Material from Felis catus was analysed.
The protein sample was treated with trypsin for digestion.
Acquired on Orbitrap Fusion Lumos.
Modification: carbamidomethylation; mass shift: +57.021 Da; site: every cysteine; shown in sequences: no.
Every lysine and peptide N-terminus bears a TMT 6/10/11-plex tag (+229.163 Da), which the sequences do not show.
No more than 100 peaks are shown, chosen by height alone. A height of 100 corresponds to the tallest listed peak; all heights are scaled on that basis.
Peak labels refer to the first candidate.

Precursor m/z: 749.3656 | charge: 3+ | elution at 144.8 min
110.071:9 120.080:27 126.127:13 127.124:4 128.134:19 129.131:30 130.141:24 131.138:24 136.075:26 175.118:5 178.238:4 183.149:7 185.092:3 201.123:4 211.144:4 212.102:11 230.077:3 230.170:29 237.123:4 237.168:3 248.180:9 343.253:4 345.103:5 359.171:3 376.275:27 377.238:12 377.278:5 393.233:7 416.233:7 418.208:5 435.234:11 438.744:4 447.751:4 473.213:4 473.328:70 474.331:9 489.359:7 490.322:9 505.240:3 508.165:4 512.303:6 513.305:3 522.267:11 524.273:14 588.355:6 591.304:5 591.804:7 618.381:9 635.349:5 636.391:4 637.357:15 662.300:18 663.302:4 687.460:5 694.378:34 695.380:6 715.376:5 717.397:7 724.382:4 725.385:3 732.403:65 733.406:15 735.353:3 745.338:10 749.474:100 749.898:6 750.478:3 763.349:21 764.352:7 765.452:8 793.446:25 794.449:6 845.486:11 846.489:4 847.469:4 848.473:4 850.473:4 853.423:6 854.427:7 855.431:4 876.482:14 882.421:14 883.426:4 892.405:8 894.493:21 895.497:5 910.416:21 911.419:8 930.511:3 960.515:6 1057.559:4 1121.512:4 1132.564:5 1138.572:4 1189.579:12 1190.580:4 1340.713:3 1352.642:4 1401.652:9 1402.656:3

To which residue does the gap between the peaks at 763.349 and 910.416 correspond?
The peaks are 147.067 apart, matching phenylalanine (F) with residue mass 147.068.

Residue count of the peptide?
15 residues.

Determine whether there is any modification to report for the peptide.
Yes. Modification list: deamidation on N4.

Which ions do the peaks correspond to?
  376.275 y(1) +K
  473.328 y(2) +P
  237.168 y(2)++
  588.355 y(3) +D
  717.397 y(4) +E
  416.233 b(2) +AD
  662.300 b(4) +MN[Deamidated]
  763.349 b(5) +T
  910.416 b(6) +F
  1121.512 b(8) +PN
  745.338 b(5)-H2O
  892.405 b(6)-H2O
  735.353 a(5)
  882.421 a(6)
  359.171 int FPN
  473.213 int PNFN
  120.080 immonium F
  230.170 intact tag
  126.127 reporter
  127.124 reporter
  128.134 reporter
  129.131 reporter
  130.141 reporter
  131.138 reporter
  377.278 y(1) 13C
  474.331 y(2) 13C
  663.302 b(4) 13C
  764.352 b(5) 13C
  883.426 a(6) 13C
  911.419 b(6) 13C

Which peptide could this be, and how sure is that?
ADMN[Deamidated]TFPNFNFEDPK
Certainty: 0.99

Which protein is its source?
ATP synthase peripheral stalk subunit F6, mitochondrial (ATP5PF, A0ABI7YEX0), residues 98 to 112.

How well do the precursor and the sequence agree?
A theoretical m/z of 749.3662 puts the error at -0.8 ppm.